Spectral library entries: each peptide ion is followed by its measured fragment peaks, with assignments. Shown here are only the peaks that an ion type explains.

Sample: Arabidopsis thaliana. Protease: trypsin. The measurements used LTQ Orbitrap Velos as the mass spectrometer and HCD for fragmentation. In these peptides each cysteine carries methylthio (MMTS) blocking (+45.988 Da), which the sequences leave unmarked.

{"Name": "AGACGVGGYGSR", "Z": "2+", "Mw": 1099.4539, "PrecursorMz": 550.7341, "peaks": [[101.07, 11, "a2"], [112.09, 7, "imm R-NH3"], [129.07, 43, "b2"], [129.10, 34, "internal-GV-CO"], [136.08, 29, "imm Y"], [157.10, 5, "internal-GV"], [158.09, 14, "y1-NH3"], [175.12, 26, "y1"], [200.10, 28, "b3"], [207.02, 5, "internal-CG"], [278.06, 8, "internal-GAC"], [302.14, 6, "y3-NH3"], [319.17, 7, "y3"], [335.08, 9, "internal-GACG"], [482.24, 5, "y4"], [539.25, 17, "y5"], [579.25, 5, "y6-NH3"], [596.28, 100, "y6"], [695.35, 19, "y7"], [752.37, 61, "y8"], [901.36, 38, "y9"], [972.41, 5, "y10"]]}
Confidence: secure, 99%